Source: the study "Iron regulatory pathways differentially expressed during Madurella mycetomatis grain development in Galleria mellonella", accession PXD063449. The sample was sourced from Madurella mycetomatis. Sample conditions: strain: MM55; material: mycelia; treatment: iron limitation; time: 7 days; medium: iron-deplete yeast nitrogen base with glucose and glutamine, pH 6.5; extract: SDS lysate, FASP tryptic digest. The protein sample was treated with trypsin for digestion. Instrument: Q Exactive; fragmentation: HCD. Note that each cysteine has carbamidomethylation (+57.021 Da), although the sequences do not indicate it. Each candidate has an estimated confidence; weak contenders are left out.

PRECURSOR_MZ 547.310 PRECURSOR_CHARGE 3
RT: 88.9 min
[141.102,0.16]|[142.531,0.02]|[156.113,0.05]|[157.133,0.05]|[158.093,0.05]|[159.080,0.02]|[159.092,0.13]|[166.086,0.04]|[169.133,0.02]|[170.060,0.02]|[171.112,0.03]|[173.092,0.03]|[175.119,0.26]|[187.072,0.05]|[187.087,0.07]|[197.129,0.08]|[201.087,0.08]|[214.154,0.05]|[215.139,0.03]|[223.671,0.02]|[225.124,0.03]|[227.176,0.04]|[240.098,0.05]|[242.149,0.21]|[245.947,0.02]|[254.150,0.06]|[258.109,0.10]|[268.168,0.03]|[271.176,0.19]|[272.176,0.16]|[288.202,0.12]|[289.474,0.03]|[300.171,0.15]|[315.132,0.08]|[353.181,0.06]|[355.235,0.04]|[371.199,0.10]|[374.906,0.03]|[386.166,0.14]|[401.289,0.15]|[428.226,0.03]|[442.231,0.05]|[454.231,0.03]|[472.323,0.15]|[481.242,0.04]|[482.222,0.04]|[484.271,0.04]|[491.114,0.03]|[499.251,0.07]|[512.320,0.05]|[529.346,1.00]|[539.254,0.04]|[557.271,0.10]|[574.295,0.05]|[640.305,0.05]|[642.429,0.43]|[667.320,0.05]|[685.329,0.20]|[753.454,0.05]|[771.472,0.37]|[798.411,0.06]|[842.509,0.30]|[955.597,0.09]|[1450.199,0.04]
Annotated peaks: 175.119 y1 +R, 288.202 y2 +L, 401.289 y3 +I, 472.323 y4 +A, 529.346 y5 +G, 642.429 y6 +L, 771.472 y7 +E, 842.509 y8 +A, 955.597 y9 +L, 300.171 b2 +LW, 428.226 b4 +AG, 557.271 b5 +E, 685.329 b6 +Q, 798.411 b7 +L, 158.093 y1-NH3, 271.176 y2-NH3, 512.320 y5-NH3, 753.454 y7-H2O, 667.320 b6-H2O, 272.176 a2, 171.112 internal LG, 173.092 internal AE-CO, 187.072 internal GE, 201.087 internal AE, 214.154 internal QL-CO, 227.176 internal IL, 240.098 internal EQ-H2O, 242.149 internal QL, 258.109 internal EQ, 315.132 internal GEQ, 355.235 internal LGAI, 386.166 internal AGEQ, 442.231 internal EQLA, 159.092 imm W
ID: LWAGEQLAELGAILR
Assignment confidence: 99%
Alternative assignments: none in contention
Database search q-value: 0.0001
Precursor neutral mass: 1638.908 Da
Order taken from the database: L1-W2, A3-G4